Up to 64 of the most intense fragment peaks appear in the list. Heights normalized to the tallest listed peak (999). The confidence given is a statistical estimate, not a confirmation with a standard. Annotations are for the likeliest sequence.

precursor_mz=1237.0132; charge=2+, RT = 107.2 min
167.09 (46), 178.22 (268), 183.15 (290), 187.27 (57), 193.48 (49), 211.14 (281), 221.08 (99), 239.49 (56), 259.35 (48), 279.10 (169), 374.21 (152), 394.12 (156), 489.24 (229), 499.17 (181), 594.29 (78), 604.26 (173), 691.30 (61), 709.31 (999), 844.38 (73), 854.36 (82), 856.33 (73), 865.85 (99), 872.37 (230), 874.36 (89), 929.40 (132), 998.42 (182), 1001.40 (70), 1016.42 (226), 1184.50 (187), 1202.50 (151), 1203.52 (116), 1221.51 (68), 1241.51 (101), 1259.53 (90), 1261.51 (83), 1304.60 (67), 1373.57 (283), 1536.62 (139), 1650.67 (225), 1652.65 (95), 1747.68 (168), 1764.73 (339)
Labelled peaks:
- 221.08: y2 +DS
- 499.17: y4 +YD
- 594.29: b5
- 709.31: b6 +D
- 872.37: b7 +Y
- 929.40: b8 +G
- 1016.42: b9 +S
- 1202.50: b10 +W
- 1259.53: b11 +G
- 1373.57: b12 +N
- 1536.62: b13 +Y
- 1650.67: b14 +N
- 1764.73: b15 +N
- 1184.50: b20^2+
- 691.30: b6-H2O
- 854.36: b7-H2O
- 998.42: b9-H2O
- 1241.51: b11-H2O
- 1747.68: b15-NH3
- 874.36: b15-NH3^2+
- 844.38: a7
- 183.15: int(PL-CO)
- 211.14: int(PL)
- 279.10: int(DY)
- 374.21: int(PLY)
- 394.12: int(YDD)
- 604.26: int(PLYDD)
Peptide matches:
1. LLDDHDYGSWGNYNNPLYDDS 0.99
Modified residues: none | Molecular formula: C109H145N27O40 | Intensity explained: 79% | Cleavages seen: 14 of 20 | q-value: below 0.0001 | Protein match: Prostate androgen-regulated mucin-like protein 1 (PARM1, Q6UWI2)

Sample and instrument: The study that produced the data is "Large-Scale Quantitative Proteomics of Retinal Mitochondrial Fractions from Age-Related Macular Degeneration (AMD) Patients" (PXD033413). The analysed material came from Homo sapiens. Cleaved with trypsin. Analysis was carried out on Orbitrap Fusion Lumos.